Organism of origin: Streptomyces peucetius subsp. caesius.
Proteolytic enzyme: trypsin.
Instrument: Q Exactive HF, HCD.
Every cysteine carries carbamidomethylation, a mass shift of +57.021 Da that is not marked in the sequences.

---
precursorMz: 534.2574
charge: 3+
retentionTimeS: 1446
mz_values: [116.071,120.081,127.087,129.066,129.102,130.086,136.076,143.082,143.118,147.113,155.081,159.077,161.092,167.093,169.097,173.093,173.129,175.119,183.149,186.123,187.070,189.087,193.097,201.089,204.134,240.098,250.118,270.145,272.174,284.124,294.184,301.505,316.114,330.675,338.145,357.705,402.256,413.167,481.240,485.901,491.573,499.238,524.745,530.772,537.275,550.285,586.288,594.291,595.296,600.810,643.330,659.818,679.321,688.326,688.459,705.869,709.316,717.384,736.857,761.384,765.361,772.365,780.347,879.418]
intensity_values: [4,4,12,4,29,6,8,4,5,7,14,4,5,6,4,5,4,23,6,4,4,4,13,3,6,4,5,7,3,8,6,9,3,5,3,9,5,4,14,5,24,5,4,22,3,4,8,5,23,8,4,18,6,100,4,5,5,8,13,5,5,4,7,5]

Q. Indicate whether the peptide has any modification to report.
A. Modifications to report: none.

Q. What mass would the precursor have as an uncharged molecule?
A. 1599.750 Da, i.e. (m/z − 1.00728) × 3.

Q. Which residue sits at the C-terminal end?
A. Arginine, i.e. R.

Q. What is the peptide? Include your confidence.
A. AGPGEEVTAEEEARR
Confidence in the match: 99%

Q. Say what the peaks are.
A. 175.119 is y1 | 402.256 is y3 | 330.675 is y5(2+) | 481.240 is y8(2+) | 530.772 is y9(2+) | 595.296 is y10(2+) | 659.818 is y11(2+) | 688.326 is y12(2+) | 736.857 is y13(2+) | 491.573 is y13(3+) | 765.361 is y14(2+) | 129.066 is b2 | 772.365 is y6-NH3 | 586.288 is y10-H2O(2+) | 679.321 is y12-H2O(2+) | 127.087 is int. GP-CO | 155.081 is int. GP | 159.077 is int. GE-CO | 173.093 is int. TA | 187.070 is int. GE | 201.089 is int. AE | 284.124 is int. PGE | 316.114 is int. GEE | 413.167 is int. PGEE